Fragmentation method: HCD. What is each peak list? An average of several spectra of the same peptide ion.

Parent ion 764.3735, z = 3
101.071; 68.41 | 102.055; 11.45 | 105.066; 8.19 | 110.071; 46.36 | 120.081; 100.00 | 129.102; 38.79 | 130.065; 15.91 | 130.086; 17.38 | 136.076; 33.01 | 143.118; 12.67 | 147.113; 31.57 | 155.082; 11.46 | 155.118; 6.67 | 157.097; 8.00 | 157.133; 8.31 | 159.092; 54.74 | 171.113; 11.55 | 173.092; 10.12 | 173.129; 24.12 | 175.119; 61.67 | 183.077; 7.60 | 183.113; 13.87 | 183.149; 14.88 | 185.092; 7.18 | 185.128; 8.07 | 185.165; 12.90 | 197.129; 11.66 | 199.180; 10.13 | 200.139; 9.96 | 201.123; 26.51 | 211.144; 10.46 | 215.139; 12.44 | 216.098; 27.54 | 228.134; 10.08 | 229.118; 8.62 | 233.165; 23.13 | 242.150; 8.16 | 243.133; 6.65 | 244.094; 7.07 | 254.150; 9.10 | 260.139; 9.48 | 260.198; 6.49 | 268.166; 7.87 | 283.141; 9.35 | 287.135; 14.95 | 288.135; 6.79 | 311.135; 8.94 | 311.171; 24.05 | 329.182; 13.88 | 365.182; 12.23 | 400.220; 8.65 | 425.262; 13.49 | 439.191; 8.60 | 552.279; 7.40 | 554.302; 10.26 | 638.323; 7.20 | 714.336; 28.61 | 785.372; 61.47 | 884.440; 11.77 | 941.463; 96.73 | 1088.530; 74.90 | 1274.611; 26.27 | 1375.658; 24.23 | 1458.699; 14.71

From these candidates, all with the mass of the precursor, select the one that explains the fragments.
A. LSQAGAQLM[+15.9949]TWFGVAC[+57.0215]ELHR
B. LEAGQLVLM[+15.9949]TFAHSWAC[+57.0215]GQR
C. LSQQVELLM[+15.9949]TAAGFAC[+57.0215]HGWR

LSQAGAQLM[+15.9949]TWFGVAC[+57.0215]ELHR, option A. Matches (b and y ions) = 13 for A, 2 for B and 3 for C.

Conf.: 0.99
Marked peaks: immonium Q = 101.071, immonium E = 102.055, immonium H = 110.071, immonium F = 120.081, internal GV-CO = 129.102, internal VA-CO = 143.118, internal GV = 157.097, immonium W = 159.092, internal VA = 171.113, a2 = 173.129, y1 = 175.119, b2-H2O = 183.113, b2 = 201.123, internal EL-CO = 215.139, internal SQ = 216.098, internal GVA = 228.134, internal QL = 242.150, internal EL = 243.133, internal TW-CO = 260.139, internal SQA = 287.135, internal TW = 288.135, b3-H2O = 311.171, b3 = 329.182, b4 = 400.220, y3 = 425.262, y4 = 554.302, b7-H2O = 638.323, y5 = 714.336, y6 = 785.372, y7 = 884.440, y8 = 941.463, y9 = 1088.530, y10 = 1274.611, y11 = 1375.658, y12-CH4SO = 1458.699